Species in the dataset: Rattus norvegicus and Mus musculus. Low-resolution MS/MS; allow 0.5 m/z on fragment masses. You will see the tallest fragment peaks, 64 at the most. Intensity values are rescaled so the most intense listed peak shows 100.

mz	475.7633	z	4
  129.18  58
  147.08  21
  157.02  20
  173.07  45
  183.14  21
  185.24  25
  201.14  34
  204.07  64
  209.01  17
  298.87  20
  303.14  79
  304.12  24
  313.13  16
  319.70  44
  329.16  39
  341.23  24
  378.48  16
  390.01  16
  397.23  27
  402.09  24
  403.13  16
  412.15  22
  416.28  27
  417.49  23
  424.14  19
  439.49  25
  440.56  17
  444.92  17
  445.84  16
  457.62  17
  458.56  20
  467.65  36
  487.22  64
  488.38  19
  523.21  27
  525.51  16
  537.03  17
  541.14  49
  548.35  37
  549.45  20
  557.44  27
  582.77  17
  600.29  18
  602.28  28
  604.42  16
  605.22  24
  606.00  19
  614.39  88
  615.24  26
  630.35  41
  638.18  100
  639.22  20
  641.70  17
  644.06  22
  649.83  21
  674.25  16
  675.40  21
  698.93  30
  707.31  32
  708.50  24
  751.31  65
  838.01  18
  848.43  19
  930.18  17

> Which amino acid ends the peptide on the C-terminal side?
Lysine, symbol K.

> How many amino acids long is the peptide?
It has 18 residues.

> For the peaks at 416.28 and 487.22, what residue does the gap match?
The distance between the peaks is 70.94, which fits the residue mass of alanine (A), 71.04.

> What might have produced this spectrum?
KVLM(+15.99)EGVRPSNADALVGK
P(correct): 99%

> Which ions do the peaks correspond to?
{"147.08": "y1", "204.07": "y2", "303.14": "y3", "313.13": "a3", "341.23": "b3", "416.28": "y4", "487.22": "y5", "488.38": "y5 iso1", "548.35": "b10-H2O^2", "557.44": "b10^2", "600.29": "b5-NH3", "602.28": "y6", "649.83": "b12^2", "674.25": "b6", "707.31": "b13^2 or y14^2"}

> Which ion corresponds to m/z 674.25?
Peak m/z 674.25 -> b6: the first 6 residues (KVLMEG), charge 1+.

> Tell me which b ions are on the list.
b3, b6, b10 and b12.